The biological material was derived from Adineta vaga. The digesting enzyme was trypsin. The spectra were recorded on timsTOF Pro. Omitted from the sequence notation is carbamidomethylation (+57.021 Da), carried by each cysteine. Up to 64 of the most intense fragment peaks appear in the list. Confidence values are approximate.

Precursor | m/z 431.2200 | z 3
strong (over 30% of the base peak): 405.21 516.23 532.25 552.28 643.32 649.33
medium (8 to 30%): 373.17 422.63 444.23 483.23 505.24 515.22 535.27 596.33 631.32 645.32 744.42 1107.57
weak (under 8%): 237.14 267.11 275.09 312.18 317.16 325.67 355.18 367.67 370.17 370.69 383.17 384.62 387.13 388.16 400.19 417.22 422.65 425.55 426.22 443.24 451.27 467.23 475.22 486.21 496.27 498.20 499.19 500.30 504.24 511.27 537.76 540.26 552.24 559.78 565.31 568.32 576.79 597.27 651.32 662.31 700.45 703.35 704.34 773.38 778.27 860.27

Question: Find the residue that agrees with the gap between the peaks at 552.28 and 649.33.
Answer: The residue matching the gap of 97.05 is proline (P), residue mass 97.05.

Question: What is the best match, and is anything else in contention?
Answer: DRQDKPFTER (98%)

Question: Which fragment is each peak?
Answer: {"y5": 649.33, "y4": 552.28, "b5": 643.32, "y3": 405.21, "b4": 515.22, "y5-H2O": 631.32, "b3-NH3": 383.17, "b3": 400.19, "b4-NH3": 498.20, "b6^2": 370.69}

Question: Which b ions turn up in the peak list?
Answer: b3, b4, b5 and b6.